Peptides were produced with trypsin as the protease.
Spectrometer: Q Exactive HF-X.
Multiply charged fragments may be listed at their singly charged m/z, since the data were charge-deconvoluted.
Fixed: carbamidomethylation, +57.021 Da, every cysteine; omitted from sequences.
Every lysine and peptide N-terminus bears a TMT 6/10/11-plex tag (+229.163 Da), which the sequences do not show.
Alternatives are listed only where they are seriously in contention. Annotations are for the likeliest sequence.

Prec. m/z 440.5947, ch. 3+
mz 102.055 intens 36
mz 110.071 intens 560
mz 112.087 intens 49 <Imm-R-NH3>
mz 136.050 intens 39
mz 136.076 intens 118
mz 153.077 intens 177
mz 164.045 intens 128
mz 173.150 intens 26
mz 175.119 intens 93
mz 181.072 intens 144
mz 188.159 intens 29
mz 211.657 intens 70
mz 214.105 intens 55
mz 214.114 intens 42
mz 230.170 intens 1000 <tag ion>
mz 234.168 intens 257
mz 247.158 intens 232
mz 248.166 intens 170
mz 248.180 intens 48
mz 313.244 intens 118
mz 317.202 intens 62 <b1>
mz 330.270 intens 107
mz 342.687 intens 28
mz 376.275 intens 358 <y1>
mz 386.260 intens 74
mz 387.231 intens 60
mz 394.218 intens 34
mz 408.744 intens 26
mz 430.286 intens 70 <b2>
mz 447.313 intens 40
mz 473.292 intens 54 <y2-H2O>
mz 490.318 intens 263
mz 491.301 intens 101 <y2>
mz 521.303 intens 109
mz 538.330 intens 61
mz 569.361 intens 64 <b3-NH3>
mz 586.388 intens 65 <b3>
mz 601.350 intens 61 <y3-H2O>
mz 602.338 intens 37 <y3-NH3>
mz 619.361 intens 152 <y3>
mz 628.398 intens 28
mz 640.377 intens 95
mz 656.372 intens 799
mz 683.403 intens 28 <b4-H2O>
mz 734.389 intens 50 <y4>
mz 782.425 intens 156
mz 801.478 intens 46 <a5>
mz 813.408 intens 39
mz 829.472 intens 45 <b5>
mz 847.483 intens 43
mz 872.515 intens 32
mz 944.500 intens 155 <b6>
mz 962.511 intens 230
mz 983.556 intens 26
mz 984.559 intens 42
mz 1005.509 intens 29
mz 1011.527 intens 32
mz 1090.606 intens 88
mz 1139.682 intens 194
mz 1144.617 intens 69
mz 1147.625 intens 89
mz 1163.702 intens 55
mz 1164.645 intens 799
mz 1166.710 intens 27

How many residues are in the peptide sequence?
The peptide has 7 residues.

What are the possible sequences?
SLRDQDK
Probability: 90%
Next best: SIRNEDK (5%)